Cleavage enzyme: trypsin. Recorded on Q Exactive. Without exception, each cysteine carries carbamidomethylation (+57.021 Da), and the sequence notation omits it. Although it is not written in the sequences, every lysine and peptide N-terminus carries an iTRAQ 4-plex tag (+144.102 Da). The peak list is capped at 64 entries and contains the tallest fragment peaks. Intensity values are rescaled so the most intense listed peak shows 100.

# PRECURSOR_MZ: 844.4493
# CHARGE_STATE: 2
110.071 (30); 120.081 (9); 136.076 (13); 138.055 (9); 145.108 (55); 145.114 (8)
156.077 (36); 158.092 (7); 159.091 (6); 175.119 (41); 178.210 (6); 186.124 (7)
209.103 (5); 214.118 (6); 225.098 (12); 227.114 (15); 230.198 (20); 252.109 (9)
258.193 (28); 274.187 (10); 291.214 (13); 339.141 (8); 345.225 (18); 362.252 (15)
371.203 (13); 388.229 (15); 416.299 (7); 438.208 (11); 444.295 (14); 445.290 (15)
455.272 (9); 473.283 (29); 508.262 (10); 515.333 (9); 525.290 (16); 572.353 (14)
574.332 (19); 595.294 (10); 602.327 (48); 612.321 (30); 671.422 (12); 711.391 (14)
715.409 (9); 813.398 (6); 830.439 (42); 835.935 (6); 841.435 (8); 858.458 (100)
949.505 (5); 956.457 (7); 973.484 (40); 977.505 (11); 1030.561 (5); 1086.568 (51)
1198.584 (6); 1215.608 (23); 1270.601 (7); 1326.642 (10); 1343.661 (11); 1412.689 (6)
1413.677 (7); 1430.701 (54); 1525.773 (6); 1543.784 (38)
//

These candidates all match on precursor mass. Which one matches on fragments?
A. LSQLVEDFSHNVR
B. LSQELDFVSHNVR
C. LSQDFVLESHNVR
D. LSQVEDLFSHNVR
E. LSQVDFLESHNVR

The answer is B.

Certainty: 0.99
Peak assignments: 110.071 -> imm(H) | 120.081 -> imm(F) | 145.108 -> tag ion | 158.092 -> y1-NH3 | 175.119 -> y1 | 186.124 -> int(NV-CO) | 214.118 -> int(NV) | 225.098 -> int(SH) | 230.198 -> a1 | 252.109 -> int(HN) | 258.193 -> b1 | 274.187 -> y2 | 339.141 -> int(SHN) | 345.225 -> b2 | 371.203 -> y3-NH3 | 388.229 -> y3 | 438.208 -> int(VSHN) | 445.290 -> a3 | 455.272 -> b3-H2O | 473.283 -> b3 | 508.262 -> y4-NH3 | 525.290 -> y4 | 574.332 -> a4 | 595.294 -> y5-NH3 | 602.327 -> b4 | 612.321 -> y5 | 711.391 -> y6 | 715.409 -> b5 | 830.439 -> b6 | 835.935 -> precursor-NH3++ | 841.435 -> y7-NH3 | 858.458 -> y7 | 949.505 -> a7 | 956.457 -> y8-NH3 | 973.484 -> y8 | 977.505 -> b7 | 1086.568 -> y9 | 1198.584 -> y10-NH3 | 1215.608 -> y10 | 1326.642 -> y11-NH3 | 1343.661 -> y11 | 1412.689 -> y12-H2O | 1413.677 -> y12-NH3 | 1430.701 -> y12